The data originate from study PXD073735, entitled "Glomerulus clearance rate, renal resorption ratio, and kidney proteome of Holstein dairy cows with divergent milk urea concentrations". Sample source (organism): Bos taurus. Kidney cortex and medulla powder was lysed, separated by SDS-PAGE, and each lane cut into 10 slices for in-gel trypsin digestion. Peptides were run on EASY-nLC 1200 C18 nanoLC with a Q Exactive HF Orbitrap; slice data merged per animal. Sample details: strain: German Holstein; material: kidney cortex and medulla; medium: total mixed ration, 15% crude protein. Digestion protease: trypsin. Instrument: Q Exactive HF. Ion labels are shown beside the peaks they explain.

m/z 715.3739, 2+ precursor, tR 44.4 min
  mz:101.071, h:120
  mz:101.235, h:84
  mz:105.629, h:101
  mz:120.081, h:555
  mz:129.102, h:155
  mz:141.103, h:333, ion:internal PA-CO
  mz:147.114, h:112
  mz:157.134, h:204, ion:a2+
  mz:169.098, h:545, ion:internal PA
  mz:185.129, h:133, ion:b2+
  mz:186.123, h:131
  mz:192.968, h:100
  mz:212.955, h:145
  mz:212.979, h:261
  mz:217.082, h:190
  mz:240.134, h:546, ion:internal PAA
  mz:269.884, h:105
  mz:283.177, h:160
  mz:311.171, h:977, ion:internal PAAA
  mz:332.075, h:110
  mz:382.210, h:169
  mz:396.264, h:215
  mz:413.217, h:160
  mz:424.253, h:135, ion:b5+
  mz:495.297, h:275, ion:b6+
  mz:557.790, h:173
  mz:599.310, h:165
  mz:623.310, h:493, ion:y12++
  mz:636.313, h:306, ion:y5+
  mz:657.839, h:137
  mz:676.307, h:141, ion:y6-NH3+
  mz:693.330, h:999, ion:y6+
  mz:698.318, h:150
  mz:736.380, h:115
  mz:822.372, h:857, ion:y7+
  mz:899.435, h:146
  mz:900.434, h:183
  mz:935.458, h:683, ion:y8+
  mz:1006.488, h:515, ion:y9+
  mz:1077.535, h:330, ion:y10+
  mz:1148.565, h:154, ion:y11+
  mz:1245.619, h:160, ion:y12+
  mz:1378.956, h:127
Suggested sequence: ALPAAAIEGP[Oxidation]AYNR
Confidence: 0.70
Other contenders: none of these - 0.30
Measured neutral mass: 1428.733 Da